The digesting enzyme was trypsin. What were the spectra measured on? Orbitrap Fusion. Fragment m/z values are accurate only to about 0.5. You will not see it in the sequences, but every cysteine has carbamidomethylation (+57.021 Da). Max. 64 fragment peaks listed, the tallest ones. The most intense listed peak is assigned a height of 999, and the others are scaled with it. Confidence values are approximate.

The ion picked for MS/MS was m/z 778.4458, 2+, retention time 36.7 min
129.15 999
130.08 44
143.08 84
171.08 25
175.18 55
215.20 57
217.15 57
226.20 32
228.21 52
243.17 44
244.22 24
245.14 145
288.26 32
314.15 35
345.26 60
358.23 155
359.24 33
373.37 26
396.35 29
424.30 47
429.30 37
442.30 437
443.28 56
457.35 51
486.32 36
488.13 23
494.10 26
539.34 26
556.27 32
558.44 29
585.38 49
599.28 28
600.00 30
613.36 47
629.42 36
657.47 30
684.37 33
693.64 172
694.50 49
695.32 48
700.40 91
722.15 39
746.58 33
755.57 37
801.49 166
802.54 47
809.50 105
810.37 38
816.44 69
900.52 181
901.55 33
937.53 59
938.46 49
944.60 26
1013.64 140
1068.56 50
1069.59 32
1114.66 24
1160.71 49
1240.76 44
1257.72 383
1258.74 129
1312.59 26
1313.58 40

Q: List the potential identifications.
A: AVKPFLVTSGNPPTK
Assignment confidence: 98%

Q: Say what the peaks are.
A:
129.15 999 y1-18
130.08 44 none
143.08 84 a2
171.08 25 b2
175.18 55 none
215.20 57 none
217.15 57 none
226.20 32 none
228.21 52 none
243.17 44 none
244.22 24 none
245.14 145 none
288.26 32 none
314.15 35 none
345.26 60 y3
358.23 155 none
359.24 33 none
373.37 26 none
396.35 29 b4
424.30 47 y4-18
429.30 37 none
442.30 437 y4
443.28 56 y4 M+1
457.35 51 none
486.32 36 none
488.13 23 none
494.10 26 none
539.34 26 y5-17
556.27 32 y5
558.44 29 none
585.38 49 none
599.28 28 none
600.00 30 none
613.36 47 y6
629.42 36 y12(2+)
657.47 30 none
684.37 33 none
693.64 172 y13(2+)
694.50 49 none
695.32 48 none
700.40 91 y7
722.15 39 none
746.58 33 none
755.57 37 b7
801.49 166 y8
802.54 47 y8 M+1
809.50 105 none
810.37 38 none
816.44 69 none
900.52 181 y9
901.55 33 y9 M+1
937.53 59 none
938.46 49 none
944.60 26 none
1013.64 140 y10
1068.56 50 none
1069.59 32 none
1114.66 24 b11
1160.71 49 y11
1240.76 44 y12-17
1257.72 383 y12
1258.74 129 y12 M+1
1312.59 26 none
1313.58 40 none

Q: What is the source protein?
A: succinate dehydrogenase (sdhB, I7G4J1), residues 142 to 156.

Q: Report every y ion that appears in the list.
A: y3, y4, y5, y6, y7, y8, y9, y10, y11, y12 and y13.